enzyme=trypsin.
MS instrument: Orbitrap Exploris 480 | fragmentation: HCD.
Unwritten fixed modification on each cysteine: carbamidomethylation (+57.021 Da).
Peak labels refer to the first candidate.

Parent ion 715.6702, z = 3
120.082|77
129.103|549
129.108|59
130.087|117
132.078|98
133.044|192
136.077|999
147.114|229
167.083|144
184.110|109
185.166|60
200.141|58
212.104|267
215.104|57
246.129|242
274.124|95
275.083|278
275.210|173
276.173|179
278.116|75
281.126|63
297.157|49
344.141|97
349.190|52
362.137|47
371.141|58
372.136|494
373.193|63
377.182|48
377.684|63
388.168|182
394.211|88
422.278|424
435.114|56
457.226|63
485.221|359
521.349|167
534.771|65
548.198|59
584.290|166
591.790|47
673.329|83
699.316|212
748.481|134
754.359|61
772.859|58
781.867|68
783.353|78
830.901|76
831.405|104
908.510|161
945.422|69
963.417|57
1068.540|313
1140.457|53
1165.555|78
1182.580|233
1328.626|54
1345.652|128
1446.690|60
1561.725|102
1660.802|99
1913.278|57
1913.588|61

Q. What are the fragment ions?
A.
y1 147.114
y2 275.210
y3 422.278
y4 521.349
y6 748.481
y7 908.510
y8 1068.540
y8²⁺ 534.771
y9 1182.580
y9²⁺ 591.790
y10 1345.652
y10²⁺ 673.329
y11 1446.690
y12 1561.725
y13 1660.802
y13²⁺ 830.901
b2 212.104
b3 372.136
b4 485.221
b5 584.290
b6 699.316
y1-H2O 129.103
y1-NH3 130.087
y9-NH3 1165.555
y10-NH3 1328.626
y12-NH3²⁺ 772.859
b8-H2O 945.422
a2 184.110
a3 344.141
a4 457.226
int(VD) 215.104
int(CI-CO) 246.129
int(CI) 274.124
int(NC) 275.083
int(FK) 276.173
int(YN) 278.116
int(CIV) 373.193
int(NCI) 388.168
int(NCC) 435.114
int(CCNL) 548.198
F immonium 120.082
C(cam) immonium 133.044
Y immonium 136.077
y13²⁺ 13C 831.405

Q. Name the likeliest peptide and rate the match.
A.
  PNCIVDTYNCCNLVFKK: 99%

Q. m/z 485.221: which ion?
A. m/z 485.221 is b4: the first 4 residues (PNCI), charge 1+.

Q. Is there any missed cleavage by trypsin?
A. Count: 1. Location: after K16.

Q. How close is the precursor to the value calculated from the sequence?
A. Calculated m/z: 715.6690; error: +1.6 ppm.